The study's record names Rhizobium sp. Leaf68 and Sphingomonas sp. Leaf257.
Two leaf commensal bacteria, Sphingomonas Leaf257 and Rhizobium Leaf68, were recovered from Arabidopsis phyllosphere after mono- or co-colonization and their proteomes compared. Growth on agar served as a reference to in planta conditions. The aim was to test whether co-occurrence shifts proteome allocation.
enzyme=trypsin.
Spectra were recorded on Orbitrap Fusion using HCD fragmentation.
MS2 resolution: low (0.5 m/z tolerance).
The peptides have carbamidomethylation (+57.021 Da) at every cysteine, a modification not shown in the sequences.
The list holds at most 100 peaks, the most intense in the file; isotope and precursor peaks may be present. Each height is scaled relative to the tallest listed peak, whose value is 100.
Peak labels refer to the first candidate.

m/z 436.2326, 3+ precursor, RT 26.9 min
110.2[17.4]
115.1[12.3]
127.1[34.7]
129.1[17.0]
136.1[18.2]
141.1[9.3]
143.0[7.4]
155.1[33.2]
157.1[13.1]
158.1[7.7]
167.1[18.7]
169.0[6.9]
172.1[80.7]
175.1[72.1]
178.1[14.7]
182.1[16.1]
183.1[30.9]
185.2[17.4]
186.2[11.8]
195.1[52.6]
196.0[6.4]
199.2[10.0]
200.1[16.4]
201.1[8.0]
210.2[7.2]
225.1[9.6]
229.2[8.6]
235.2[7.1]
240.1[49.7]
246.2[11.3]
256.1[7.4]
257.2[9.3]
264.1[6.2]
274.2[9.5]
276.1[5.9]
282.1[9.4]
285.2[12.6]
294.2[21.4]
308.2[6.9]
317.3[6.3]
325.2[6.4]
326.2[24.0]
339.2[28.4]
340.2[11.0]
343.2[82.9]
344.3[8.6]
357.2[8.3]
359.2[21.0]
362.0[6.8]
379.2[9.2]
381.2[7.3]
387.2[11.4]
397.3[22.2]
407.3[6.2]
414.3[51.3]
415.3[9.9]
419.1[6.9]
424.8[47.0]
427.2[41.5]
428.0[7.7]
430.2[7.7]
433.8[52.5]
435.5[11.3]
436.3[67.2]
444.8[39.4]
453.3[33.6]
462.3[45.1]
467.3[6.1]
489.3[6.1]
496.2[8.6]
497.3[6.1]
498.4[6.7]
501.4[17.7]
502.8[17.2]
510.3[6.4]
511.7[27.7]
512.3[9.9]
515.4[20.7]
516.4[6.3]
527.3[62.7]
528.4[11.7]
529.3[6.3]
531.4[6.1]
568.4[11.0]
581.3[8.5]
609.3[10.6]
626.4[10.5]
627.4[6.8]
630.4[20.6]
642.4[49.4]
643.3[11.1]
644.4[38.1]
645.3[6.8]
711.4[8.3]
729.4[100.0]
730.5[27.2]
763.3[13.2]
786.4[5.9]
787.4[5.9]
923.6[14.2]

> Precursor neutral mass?
From (m/z − 1.00728) × 3 we get 1305.676 Da.

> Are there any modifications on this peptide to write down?
None to report.

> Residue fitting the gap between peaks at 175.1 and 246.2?
Spacing 71.1 -> alanine (A), residue mass 71.0.

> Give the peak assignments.
110.2 → imm(H)
155.1 → b2-NH3+
157.1 → y1-H2O+
172.1 → b2+
175.1 → y1+
229.2 → y2-NH3+
246.2 → y2+
257.2 → a3+
285.2 → b3+
325.2 → y3-H2O+
326.2 → y3-NH3+
343.2 → y3+
414.3 → y4+
415.3 → y4+ 13C
433.8 → y8++
462.3 → y9++
510.3 → y5-NH3+
511.7 → y10++
527.3 → y5+
528.4 → y5+ 13C
531.4 → b11++
568.4 → y11++
642.4 → y6+
643.3 → y6+ 13C
729.4 → y7+
730.5 → y7+ 13C
923.6 → y9+

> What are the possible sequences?
GNIVGHSDIAPAR
Posterior probability: 99%